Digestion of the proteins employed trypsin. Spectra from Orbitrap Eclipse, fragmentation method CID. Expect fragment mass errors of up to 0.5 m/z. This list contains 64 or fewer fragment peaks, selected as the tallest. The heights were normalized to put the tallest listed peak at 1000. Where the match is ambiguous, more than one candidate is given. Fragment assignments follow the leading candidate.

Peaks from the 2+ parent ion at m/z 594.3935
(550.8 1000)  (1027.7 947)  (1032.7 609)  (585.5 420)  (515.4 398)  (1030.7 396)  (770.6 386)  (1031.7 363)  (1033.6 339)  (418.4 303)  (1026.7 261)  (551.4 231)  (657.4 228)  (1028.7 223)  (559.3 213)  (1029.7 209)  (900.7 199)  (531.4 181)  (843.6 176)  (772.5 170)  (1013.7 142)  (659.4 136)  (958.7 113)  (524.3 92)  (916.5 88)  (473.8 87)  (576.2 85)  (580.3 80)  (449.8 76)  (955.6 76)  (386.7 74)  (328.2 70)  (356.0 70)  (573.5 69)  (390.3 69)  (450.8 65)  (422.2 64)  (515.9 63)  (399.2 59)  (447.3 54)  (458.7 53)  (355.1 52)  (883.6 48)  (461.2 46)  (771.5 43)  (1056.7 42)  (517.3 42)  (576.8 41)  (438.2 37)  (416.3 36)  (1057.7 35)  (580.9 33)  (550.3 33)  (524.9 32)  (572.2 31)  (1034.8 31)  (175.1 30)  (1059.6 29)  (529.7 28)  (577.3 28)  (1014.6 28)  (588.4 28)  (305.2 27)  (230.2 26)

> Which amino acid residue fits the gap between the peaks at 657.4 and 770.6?
The peaks are 113.2 apart, matching leucine or isoleucine (L/I) with residue mass 113.1.

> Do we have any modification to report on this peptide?
Yes, this peptide carries a TMTpro tag on the N-terminus.

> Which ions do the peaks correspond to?
y1 +R (175.1), y4 +AGL (416.3), y7 +GAL (657.4), y8 +L (770.6), b1 +(tmtpro)-L (418.4), b2 +L (531.4), b3 +G (588.4), b4 +A (659.4), b5 +L (772.5), b6 +A (843.6), b7 +G (900.7), b8 +L (1013.7), y3-NH3 (328.2), y4-NH3 (399.2), a1 (390.3), precursor-H2O²⁺ (585.5), y8 isotope (771.5), b8 isotope (1014.6)

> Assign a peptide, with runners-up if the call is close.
{"(tmtpro)-LLGALAGLR": "confident, 99%"}

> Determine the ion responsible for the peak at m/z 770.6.
The peak at m/z 770.6 is y8: the last 8 residues (LGALAGLR), charge 1+.